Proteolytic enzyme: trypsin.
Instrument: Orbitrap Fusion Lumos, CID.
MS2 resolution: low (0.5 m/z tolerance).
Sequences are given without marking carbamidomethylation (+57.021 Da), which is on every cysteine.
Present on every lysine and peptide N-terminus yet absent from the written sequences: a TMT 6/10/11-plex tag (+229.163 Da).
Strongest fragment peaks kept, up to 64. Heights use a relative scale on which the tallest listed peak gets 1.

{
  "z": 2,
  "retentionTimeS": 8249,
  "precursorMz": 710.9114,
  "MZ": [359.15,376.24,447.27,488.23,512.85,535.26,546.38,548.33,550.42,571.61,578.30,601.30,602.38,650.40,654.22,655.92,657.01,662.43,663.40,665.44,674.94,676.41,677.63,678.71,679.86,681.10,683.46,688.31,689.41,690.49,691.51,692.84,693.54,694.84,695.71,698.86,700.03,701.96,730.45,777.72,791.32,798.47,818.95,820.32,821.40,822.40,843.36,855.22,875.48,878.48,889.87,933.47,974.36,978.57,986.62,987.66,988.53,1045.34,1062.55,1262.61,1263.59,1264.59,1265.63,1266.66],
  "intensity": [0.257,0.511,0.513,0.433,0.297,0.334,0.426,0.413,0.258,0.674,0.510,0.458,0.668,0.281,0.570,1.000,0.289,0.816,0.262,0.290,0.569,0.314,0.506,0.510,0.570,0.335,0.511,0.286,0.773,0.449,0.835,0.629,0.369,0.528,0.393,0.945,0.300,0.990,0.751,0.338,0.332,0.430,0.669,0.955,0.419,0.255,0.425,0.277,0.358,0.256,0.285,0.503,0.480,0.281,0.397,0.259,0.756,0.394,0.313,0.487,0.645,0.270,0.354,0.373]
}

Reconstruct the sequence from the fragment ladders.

Precursor: m/z 710.9114; charge: 2+; neutral mass: 1419.808 Da.

From a start of water plus a proton (19.018), the y ions read from the C-terminal end:
y1 376.24: +357.22 = K(+229.16)
y2 447.27: +71.03 = A
y3 578.30: +131.03 = M
y4 691.51: +113.21 = L/I
y5 820.32: +128.81 = E
y6 933.47: +113.15 = L/I
y7 1062.55: +129.08 = E
The whole peptide (MH+) lies 358.27 above the last y ion, matching E with the terminal +229.16

Stepping through the b ions from the N-terminus, beginning from a proton (1.007):
b1 359.15: +358.14 = E with the terminal +229.16
b2 488.23: +129.08 = E
b3 601.30: +113.07 = L/I
b4 730.45: +129.15 = E
b5 843.36: +112.91 = L/I
b6 974.36: +131.00 = M
Gap between the last b ion and the whole peptide (MH+, less water): 428.44 = a mass that would fit A + K(+229.16)

Answer: the peptide is EELELMAK, with calculated mass 1419.805 Da. Telling L from I takes more than these masses.

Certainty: very strong, 99%
Fragment annotation: {"b1": 359.15, "y1": 376.24, "y2": 447.27, "b2": 488.23, "y3": 578.30, "b3": 601.30, "y4": 691.51, "p-18^2": 701.96, "b4": 730.45, "y5": 820.32, "y5 M+1": 821.40, "b5": 843.36, "y6": 933.47, "b6": 974.36, "y7": 1062.55}